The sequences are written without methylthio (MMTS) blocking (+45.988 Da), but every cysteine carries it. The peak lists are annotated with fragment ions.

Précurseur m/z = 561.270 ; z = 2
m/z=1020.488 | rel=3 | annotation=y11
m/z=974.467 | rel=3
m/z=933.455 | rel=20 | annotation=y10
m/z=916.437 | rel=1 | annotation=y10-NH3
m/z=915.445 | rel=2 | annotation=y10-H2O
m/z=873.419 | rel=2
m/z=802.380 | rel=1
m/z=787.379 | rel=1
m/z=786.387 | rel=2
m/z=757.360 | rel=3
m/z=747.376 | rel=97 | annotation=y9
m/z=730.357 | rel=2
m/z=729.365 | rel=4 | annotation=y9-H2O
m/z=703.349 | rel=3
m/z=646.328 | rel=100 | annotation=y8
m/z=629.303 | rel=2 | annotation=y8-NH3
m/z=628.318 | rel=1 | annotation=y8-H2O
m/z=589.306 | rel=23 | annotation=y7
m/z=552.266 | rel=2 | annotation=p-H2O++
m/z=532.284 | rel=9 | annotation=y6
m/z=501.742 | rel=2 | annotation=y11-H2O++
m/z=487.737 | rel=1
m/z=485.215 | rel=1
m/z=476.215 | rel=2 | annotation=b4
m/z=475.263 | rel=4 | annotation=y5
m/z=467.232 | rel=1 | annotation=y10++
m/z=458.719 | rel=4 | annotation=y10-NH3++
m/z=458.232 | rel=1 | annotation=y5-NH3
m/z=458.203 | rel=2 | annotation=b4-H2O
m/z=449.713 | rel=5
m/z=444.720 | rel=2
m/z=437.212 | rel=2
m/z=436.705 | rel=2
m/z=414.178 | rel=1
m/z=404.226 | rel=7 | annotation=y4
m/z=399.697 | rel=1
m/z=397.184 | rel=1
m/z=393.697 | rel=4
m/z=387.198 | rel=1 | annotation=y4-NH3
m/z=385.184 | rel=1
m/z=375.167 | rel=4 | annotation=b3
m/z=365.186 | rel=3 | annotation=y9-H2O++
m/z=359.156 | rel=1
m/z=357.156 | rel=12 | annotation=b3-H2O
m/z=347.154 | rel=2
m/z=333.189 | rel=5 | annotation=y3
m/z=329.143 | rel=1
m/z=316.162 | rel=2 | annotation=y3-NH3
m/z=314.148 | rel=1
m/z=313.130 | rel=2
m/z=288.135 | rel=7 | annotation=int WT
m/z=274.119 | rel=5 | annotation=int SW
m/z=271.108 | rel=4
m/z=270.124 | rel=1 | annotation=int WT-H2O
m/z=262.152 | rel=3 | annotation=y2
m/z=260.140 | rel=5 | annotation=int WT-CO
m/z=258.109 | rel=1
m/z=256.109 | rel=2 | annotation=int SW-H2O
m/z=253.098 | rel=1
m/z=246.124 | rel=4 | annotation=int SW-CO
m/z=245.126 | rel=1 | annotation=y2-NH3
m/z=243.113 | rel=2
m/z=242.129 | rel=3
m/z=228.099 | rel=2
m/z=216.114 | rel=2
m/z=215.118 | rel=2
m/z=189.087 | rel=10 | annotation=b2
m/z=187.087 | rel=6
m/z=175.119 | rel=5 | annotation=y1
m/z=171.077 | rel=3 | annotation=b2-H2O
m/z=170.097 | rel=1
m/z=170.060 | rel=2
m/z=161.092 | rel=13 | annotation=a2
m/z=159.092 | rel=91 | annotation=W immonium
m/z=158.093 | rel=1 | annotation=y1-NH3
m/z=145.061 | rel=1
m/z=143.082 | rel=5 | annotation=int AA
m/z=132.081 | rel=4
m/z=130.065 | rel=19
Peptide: TSWTGGGAAASR - 99%
Mods: none
Molecular formula: C46H72N16O17
Calculated monoisotopic mass: 1120.5261 Da
Protein's organism: Achromobacter lyticus
Cleavage: one end was not made by the enzyme
Residues the ladder does not order: none

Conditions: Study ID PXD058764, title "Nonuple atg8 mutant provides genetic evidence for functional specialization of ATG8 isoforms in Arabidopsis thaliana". The sample was prepared from Arabidopsis thaliana. Experimental condition: strain: Col-0; material: seedlings, 7-day-old; extract: streptavidin pull-down of biotinylated proteins, on-bead trypsin digest. Proteins were digested with trypsin. Data were collected with HCD fragmentation on Orbitrap Exploris 480.